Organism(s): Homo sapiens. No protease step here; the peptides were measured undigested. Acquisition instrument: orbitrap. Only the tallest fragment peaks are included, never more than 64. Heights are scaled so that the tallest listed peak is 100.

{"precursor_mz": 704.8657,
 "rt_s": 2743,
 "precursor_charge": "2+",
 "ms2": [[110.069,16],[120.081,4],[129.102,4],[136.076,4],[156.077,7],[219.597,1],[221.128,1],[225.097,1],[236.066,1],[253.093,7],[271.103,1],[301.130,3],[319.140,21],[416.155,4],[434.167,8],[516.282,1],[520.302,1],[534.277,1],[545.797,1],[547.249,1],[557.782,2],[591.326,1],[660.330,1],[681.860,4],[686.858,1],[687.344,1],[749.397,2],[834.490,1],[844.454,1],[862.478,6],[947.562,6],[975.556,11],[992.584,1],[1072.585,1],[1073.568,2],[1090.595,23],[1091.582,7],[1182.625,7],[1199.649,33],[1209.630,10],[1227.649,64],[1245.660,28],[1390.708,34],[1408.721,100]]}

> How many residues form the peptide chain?
Its length is 11 residues.

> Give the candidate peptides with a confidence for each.
* FTERSKLIDHY | 0.99

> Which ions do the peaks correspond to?
110.07,imm(H)
120.08,imm(F)
136.08,imm(Y)
221.13,a2
225.10,DH-CO internal
253.09,DH internal
301.13,y2-H2O
319.14,y2
416.16,y3-H2O
434.17,y3
516.28,y8^2+
534.28,b4
545.80,b9^2+
547.25,y4
660.33,y5
749.40,b6
844.45,b7-H2O
862.48,b7
947.56,a8
975.56,b8
1072.59,b9-H2O
1073.57,b9-NH3
1090.60,b9
1199.65,a10
1209.63,b10-H2O
1227.65,b10
1408.72,precursor

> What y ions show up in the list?
y2, y3, y4, y5 and y8.

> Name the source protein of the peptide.
Zinc finger protein 746 (ZNF746, Q6NUN9), residues 547 to 557.

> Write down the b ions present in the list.
b4, b6, b7, b8, b9 and b10.